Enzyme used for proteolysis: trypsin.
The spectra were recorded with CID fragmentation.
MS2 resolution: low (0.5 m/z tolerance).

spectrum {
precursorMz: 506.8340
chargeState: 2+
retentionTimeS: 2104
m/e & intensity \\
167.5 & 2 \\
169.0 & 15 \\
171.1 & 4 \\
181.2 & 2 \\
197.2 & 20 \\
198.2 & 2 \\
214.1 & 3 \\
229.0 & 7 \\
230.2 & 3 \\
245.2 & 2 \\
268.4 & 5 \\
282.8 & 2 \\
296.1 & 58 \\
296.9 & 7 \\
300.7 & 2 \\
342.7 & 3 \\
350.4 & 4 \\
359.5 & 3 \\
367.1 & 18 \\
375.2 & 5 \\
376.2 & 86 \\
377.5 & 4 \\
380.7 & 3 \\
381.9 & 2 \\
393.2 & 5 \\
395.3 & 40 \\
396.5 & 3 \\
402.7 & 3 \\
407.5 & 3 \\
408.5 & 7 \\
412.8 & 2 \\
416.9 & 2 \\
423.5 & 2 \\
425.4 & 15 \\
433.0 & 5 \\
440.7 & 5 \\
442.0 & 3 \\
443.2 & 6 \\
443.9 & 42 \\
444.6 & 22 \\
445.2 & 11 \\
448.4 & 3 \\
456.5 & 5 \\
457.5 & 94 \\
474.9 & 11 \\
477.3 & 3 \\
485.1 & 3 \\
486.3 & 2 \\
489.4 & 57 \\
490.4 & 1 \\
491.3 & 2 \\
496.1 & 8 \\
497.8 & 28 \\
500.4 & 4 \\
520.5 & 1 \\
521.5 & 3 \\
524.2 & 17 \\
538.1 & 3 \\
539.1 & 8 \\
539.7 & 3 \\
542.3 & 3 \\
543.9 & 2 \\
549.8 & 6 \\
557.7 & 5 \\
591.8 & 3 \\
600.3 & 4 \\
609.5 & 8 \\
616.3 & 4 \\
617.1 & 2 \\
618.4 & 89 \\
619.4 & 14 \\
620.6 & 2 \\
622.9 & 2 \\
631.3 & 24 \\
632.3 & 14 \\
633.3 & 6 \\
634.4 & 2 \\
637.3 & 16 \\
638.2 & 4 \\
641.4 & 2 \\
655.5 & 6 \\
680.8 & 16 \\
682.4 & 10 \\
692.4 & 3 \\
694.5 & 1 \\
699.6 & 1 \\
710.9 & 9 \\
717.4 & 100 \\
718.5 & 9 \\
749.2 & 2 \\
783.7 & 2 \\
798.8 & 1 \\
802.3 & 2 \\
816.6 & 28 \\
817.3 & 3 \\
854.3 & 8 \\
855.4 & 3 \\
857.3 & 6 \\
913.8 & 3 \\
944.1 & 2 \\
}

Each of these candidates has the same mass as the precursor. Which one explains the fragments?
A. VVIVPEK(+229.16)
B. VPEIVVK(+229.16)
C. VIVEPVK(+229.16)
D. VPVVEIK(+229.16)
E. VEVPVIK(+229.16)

Best fit: D
b and y ions with a match: 5 for A, 9 for B, 6 for C, 14 for D and 9 for E.

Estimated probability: 99%
Fragment assignments:
  169.0 a2
  197.2 b2
  296.1 b3
  376.2 y1
  395.3 b4
  396.5 b4+i
  457.5 y6^2
  489.4 y2
  490.4 y2+i
  497.8 prec-H2O^2
  524.2 b5
  600.3 y3-H2O
  618.4 y3
  637.3 b6
  638.2 b6+i
  717.4 y4
  718.5 y4+i
  816.6 y5